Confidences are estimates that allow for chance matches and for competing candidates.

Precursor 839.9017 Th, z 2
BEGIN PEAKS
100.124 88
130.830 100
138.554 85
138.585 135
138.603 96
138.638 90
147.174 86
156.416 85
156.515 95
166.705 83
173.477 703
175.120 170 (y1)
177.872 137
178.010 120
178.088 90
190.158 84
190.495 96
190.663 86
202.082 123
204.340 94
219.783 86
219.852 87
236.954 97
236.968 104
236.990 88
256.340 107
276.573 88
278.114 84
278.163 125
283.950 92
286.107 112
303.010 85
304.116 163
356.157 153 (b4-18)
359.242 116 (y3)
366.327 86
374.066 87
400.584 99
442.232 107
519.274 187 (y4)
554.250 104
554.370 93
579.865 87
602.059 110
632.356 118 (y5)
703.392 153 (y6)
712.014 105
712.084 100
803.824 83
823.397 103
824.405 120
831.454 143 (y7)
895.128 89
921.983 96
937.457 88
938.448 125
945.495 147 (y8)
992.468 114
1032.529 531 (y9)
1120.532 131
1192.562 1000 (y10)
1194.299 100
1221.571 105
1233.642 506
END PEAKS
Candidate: ATSNIC(cam)SNQALC(cam)ALR
Match confidence: firm, 99%
Calculated mass: 1677.7927 Da; Mass error: -2.3 ppm; Intensity explained: 30%; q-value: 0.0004; Protein: Probable glycine dehydrogenase (decarboxylating) subunit 1 (gcvPA, Q72C59); Measured neutral mass: 1677.789 Da

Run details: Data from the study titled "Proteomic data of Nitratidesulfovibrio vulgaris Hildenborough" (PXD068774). Taxon: Nitratidesulfovibrio vulgaris str. Hildenborough. Sample details: strain: Hildenborough DSM 644; material: whole cell pellet; treatment: no sulfamethoxazole; dose: 0 µM; medium: hydrogen, acetate, sulfate; time: day 31, late stationary phase; extract: tryptic digest of crude extract. Proteins were cut into peptides with trypsin. For these measurements the instrument was Orbitrap Fusion and fragmentation was done by HCD.